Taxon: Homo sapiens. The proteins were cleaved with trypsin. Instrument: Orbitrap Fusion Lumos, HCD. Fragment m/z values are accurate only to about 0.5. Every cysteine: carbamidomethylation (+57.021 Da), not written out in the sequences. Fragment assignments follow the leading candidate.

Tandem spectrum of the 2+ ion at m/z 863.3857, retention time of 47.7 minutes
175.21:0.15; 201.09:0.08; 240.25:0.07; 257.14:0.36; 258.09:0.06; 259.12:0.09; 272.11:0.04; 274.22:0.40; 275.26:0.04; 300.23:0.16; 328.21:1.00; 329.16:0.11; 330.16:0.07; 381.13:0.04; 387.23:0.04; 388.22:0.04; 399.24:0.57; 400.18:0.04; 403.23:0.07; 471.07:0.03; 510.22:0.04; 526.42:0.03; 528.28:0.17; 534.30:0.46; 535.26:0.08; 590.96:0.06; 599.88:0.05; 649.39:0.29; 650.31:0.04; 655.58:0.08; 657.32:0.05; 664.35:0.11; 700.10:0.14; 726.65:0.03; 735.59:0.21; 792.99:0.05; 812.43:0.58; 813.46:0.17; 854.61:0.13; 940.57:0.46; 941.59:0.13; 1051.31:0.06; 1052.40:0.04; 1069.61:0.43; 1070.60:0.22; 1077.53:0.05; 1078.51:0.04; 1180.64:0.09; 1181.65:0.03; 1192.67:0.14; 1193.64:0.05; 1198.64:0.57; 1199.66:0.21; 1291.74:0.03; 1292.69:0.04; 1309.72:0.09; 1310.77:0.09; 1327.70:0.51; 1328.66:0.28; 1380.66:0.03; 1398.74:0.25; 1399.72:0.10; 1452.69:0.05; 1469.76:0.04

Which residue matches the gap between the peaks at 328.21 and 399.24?
Observed difference: 71.03. Matching residue: alanine (A). Residue mass: 71.04.

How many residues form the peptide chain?
Residues: 14.

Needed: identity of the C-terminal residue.
Arginine, symbol R.

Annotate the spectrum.
m/z 175.21: y1 +R
m/z 274.22: y2 +V
m/z 403.23: y3 +E
m/z 534.30: y4 +M
m/z 649.39: y5 +D
m/z 812.43: y6 +Y
m/z 940.57: y7 +K
m/z 1069.61: y8 +E
m/z 1198.64: y9 +E
m/z 599.88: y9(2+)
m/z 1327.70: y10 +E
m/z 664.35: y10(2+)
m/z 1398.74: y11 +A
m/z 700.10: y11(2+)
m/z 1469.76: y12 +A
m/z 735.59: y12(2+)
m/z 792.99: y13(2+) +D
m/z 257.14: b2 +[+27.9949]-ID
m/z 328.21: b3 +A
m/z 399.24: b4 +A
m/z 528.28: b5 +E
m/z 657.32: b6 +E
m/z 1077.53: b9 +EKY
m/z 1192.67: b10 +D
m/z 526.42: y8-18(2+)
m/z 1180.64: y9-18
m/z 590.96: y9-18(2+)
m/z 1309.72: y10-18
m/z 655.58: y10-18(2+)
m/z 1380.66: y11-18
m/z 381.13: b4-18
m/z 510.22: b5-18
m/z 300.23: a3
m/z 854.61: precursor-18(2+)
m/z 400.18: b4 isotope
m/z 535.26: y4 isotope
m/z 650.31: y5 isotope
m/z 813.46: y6 isotope
m/z 941.59: y7 isotope
m/z 1070.60: y8 isotope
m/z 1193.64: b10 isotope
m/z 1199.66: y9 isotope
m/z 1310.77: y10-18 isotope
m/z 1328.66: y10 isotope
m/z 1399.72: y11 isotope

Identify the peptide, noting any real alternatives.
#1 [+27.9949]-IDAAEEEKYDMEVR | 90%

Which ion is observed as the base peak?
The peak at m/z 328.21 is b3: the first 3 residues (IDA), charge 1+.